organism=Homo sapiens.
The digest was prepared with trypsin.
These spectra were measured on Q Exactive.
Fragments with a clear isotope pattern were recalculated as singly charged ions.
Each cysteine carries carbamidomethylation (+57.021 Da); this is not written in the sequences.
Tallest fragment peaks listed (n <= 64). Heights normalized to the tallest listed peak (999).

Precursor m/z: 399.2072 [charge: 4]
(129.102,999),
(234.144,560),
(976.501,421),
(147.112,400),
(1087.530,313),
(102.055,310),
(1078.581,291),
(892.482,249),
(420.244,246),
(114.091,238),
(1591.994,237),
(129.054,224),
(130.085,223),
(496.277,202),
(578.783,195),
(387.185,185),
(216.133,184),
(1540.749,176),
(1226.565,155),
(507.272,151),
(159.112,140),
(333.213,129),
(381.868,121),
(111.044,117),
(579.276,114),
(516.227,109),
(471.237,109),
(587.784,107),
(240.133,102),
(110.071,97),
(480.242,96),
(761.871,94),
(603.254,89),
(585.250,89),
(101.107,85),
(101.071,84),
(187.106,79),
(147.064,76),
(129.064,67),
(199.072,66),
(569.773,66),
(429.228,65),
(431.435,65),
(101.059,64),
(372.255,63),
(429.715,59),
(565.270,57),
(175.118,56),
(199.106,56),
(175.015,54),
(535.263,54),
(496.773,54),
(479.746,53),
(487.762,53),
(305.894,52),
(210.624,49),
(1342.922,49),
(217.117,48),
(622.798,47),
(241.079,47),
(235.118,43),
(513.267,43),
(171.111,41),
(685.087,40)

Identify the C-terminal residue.
Lysine (K)

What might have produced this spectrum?
1) KEEESVRTQSSVSK (0.99)

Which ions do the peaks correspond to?
147.112 (y1), 234.144 (y2), 333.213 (y3), 420.244 (y4), 210.624 (y4^2), 507.272 (y5), 892.482 (y8), 496.277 (y9^2), 1078.581 (y10), 387.185 (b3), 516.227 (b4), 603.254 (b5), 429.715 (b7^2), 480.242 (b8^2), 1087.530 (b9), 587.784 (b10^2), 129.102 (y1-H2O), 130.085 (y1-NH3), 216.133 (y2-H2O), 217.117 (y2-NH3), 487.762 (y9-NH3^2), 240.133 (b2-H2O), 585.250 (b5-H2O), 471.237 (b8-H2O^2), 535.263 (b9-H2O^2), 578.783 (b10-H2O^2), 579.276 (b10-NH3^2), 101.107 (a1), 159.112 (internal SV-CO), 187.106 (internal SV), 101.071 (immonium Q), 102.055 (immonium E)

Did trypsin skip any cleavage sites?
The chain stayed uncut after K1 and R7, which makes 2.

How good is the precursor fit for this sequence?
The deviation from the calculated m/z of 399.2074 is -0.6 ppm.

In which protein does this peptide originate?
Synaptopodin-2 (SYNPO2, Q9UMS6), residues 539 to 552.